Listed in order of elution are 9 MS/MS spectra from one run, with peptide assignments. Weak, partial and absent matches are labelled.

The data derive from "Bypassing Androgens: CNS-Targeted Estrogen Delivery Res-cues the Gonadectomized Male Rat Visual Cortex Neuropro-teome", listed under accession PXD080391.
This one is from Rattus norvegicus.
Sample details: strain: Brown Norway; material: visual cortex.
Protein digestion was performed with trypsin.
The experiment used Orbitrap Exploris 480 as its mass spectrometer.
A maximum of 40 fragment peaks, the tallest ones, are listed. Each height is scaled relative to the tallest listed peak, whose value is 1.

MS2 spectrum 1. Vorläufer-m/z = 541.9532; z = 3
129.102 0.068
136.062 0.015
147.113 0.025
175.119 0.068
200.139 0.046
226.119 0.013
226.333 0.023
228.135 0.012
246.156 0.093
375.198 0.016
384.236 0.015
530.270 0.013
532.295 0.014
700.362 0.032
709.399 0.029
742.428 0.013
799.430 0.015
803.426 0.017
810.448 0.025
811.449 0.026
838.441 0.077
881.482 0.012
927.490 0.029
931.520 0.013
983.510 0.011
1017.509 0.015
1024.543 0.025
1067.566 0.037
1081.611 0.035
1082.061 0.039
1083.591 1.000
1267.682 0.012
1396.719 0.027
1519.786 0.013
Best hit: NLEAQHKELEEKR
Estimated confidence: 0.90
Modifications: none; Formula: C68H114N22O24; Backbone bonds with an ion: 5 of 12
Annotated peaks:
175.119 y_1
200.139 a_2
228.135 b_2
803.426 y_6
931.520 y_7
1267.682 y_10
1396.719 y_11
Probable co-eluting peptide: RQVPVEEAR (2+), giving y_2 246.156, y_3 375.198, b_3 384.236, y_6 700.362, b_6 709.399, y_7 799.430, b_7 838.441, y_8 927.490

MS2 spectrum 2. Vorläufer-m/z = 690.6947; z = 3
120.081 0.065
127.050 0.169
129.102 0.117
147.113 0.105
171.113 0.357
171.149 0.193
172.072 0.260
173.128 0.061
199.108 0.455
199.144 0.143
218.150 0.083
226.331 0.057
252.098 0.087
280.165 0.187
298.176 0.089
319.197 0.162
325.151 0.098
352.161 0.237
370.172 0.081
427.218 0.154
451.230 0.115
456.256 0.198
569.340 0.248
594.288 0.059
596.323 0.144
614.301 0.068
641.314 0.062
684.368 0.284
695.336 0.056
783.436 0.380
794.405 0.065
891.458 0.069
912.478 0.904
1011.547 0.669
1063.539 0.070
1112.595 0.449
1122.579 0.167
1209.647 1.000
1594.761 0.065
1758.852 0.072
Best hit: VVIFQQEQENKIQSHSR
Estimated confidence: 0.60
Next best: other (prob. 0.40)
Annotated peaks:
120.081 immonium F
171.149 a_2
199.144 b_2
569.340 b_5-H2O
614.301 y_5
1594.761 y_13-NH3
1758.852 y_14
Probable co-eluting peptide: GNPTVEVDLHTAK (2+), giving y_1 147.113, b_2 172.072, y_2 218.150, y_3 319.197, b_4 370.172, y_4 456.256, y_6 684.368, y_7 783.436, y_8 912.478, y_9 1011.547, y_10 1112.595, y_11 1209.647

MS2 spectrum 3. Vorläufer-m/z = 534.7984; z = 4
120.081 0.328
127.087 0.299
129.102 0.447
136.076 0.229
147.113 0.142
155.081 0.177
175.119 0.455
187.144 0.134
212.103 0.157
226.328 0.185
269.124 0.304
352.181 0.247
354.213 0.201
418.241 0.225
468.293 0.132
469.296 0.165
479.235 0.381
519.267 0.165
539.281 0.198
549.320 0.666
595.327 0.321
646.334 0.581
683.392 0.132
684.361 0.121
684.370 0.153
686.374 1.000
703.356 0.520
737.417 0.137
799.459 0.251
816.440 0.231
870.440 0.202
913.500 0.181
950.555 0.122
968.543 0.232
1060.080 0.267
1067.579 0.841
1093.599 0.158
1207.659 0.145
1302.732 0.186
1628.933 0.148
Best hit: QEIHYARPVIILGPMKDR
Estimated confidence: 0.90
Modifications: none; Formula: C96H158N28O25S; Backbone bonds with an ion: 7 of 17; Protein: Disks large homolog 3 (Dlg3, Q62936)
Annotated peaks:
136.076 immonium Y
175.119 y_1
352.181 y_6^2
418.241 y_3
539.281 b_9-NH3^2
595.327 b_10-H2O^2
646.334 y_5
703.356 y_6
737.417 b_13-NH3^2
816.440 y_7
1207.659 b_10
1302.732 b_11-H2O
1628.933 y_14

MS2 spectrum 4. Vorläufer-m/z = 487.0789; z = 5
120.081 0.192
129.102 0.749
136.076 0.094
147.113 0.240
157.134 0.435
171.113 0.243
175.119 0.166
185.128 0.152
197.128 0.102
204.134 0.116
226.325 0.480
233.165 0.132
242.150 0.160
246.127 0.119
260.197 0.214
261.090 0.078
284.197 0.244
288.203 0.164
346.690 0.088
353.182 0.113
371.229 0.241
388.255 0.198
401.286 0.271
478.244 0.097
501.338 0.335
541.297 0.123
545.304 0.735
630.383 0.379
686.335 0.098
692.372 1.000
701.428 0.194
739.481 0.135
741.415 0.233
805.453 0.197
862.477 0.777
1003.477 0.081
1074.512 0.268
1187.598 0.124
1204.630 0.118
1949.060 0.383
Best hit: MGLKGPLKTPIAAGHPSM(ox)NLLLR
Estimated confidence: 0.55
Next best: other (prob. 0.45)
Annotated peaks:
175.119 y_1
288.203 y_2
401.286 y_3
862.477 y_7

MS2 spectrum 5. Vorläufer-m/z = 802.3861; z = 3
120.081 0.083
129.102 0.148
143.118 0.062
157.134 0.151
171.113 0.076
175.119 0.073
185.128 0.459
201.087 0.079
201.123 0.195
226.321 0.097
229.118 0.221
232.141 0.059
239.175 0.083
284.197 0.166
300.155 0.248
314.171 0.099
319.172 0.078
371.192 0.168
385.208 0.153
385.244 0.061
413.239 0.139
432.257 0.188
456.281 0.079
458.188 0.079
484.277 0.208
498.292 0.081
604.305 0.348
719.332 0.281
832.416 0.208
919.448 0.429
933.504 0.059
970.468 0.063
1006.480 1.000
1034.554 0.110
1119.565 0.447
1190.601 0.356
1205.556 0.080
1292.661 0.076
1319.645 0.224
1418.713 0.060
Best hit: DQKEAALVDMVNDGVEDLRC(cam)K
Estimated confidence: 0.60
Next best: other (prob. 0.40)
Annotated peaks:
129.102 y_1-H2O
970.468 b_9
1205.556 y_10
Probable co-eluting peptide: LAVEALSSLDGDLSGR (2+), giving y_1 175.119, b_2 185.128, y_2 232.141, b_3 284.197, y_3 319.172, b_4 413.239, y_4 432.257, b_5 484.277, y_6 604.305, y_7 719.332, y_8 832.416, y_9 919.448, y_10 1006.480, y_11 1119.565, y_12 1190.601, y_13 1319.645, y_14 1418.713

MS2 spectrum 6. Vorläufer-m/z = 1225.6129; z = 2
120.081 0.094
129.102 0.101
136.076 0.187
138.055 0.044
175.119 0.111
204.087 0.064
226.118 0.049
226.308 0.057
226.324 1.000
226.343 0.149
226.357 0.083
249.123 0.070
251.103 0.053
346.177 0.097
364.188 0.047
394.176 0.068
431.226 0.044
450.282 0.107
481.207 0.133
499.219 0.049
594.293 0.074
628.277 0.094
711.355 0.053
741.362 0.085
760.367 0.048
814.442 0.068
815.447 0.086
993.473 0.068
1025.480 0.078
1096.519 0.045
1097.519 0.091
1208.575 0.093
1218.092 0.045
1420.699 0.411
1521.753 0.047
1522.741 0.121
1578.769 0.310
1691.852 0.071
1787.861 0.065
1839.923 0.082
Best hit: ISYFTFIGTPVQATNMNDFKR
Estimated confidence: 0.90
Modifications: none; Formula: C112H168N28O32S; Backbone bonds with an ion: 9 of 20; Protein: Thioredoxin-like protein 1 (Txnl1, Q920J4)
Annotated peaks:
120.081 immonium F
136.076 immonium Y
175.119 y_1
346.177 b_3-H2O
364.188 b_3
450.282 y_3
499.219 internal-SYFT
594.293 b_5-H2O
741.362 b_6-H2O
1025.480 y_8
1096.519 y_9
1420.699 y_12
1521.753 y_13
1578.769 y_14
1691.852 y_15

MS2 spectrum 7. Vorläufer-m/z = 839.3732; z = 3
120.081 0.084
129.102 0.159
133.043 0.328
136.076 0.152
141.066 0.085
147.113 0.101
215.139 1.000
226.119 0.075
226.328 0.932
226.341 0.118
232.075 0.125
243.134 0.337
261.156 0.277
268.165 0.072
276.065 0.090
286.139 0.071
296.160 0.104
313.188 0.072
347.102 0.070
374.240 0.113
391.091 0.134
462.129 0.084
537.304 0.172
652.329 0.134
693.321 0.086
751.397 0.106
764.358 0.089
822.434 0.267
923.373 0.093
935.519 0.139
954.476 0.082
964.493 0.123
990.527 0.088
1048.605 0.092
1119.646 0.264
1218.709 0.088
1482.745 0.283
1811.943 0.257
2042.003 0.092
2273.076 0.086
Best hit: GSVHDFADFDANQDAEALYTAMK
Estimated confidence: 0.60
Next best: other (prob. 0.40)
Annotated peaks:
120.081 immonium F
129.102 y_1-H2O
136.076 immonium Y
147.113 y_1
226.119 b_3-H2O
Probable co-eluting peptide: ELAC(cam)DDPETEHVALIAVDYLNK (3+), giving b_2 243.134, y_2 261.156, y_3 374.240, y_4 537.304, y_5 652.329, y_6 751.397, y_7 822.434, y_8 935.519, y_9 1048.605, y_10 1119.646, y_11 1218.709, y_16 1811.943, y_18 2042.003, y_20 2273.076

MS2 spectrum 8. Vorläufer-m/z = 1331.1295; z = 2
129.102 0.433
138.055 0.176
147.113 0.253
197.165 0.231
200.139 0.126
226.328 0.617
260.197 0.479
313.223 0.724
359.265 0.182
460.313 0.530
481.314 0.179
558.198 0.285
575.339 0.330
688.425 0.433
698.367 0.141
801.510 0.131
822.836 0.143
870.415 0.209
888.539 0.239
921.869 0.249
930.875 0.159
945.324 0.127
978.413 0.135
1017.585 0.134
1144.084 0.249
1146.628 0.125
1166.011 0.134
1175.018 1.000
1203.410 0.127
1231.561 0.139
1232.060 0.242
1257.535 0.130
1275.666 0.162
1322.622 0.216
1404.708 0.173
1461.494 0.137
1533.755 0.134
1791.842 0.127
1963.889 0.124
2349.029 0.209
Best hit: KAIPAGC(cam)GDEEEEEEESILDTVLK
Estimated confidence: 0.99
Modifications: carbamidomethylation on C7; Formula: C111H181N27O46S; Backbone bonds with an ion: 18 of 23; Protein: Complexin-2 (Cplx2, P84087)
Annotated peaks:
129.102 y_1-H2O
147.113 y_1
200.139 b_2
260.197 y_2
313.223 b_3
359.265 y_3
460.313 y_4
481.314 b_5
558.198 internal-PAGC(cam)GD
575.339 y_5
688.425 y_6
698.367 b_7
801.510 y_7
822.836 b_15^2
870.415 b_9
888.539 y_8
921.869 b_17-H2O^2
930.875 b_17^2
978.413 b_18-H2O^2
1017.585 y_9
1146.628 y_10
1166.011 y_21-H2O^2
1175.018 y_21^2
1231.561 y_22^2
1232.060 y_22^2 M+1
1257.535 b_12
1275.666 y_11
1322.622 p-NH3^2
1404.708 y_12
1533.755 y_13
1791.842 y_15
1963.889 y_17
2349.029 y_21

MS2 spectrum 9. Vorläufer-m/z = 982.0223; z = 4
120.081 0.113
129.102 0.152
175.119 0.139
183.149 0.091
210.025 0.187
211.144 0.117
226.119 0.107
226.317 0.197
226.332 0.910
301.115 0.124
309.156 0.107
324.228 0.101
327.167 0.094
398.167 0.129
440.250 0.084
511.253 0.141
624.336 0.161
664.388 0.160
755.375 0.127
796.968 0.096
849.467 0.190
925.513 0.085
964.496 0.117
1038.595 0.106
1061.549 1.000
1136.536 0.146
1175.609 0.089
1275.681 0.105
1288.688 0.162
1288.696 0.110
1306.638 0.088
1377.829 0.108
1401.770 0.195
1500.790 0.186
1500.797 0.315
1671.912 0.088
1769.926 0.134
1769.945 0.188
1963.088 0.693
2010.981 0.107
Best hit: ADNPLLMPSTEPLVHSVQLLPTAPQTLPDGQPAHLAR
Estimated confidence: 0.90
Modifications: none; Formula: C174H282N48O53S; Backbone bonds with an ion: 13 of 36
Annotated peaks:
175.119 y_1
301.115 b_3
309.156 internal-PQT-H2O
324.228 internal-PLL
327.167 internal-PQT
398.167 b_4
440.250 internal-PQTL
511.253 b_5
624.336 b_6
664.388 y_6
755.375 b_7
849.467 y_8
964.496 y_9
1061.549 y_10
1275.681 y_12
1500.790 y_14
1769.926 y_17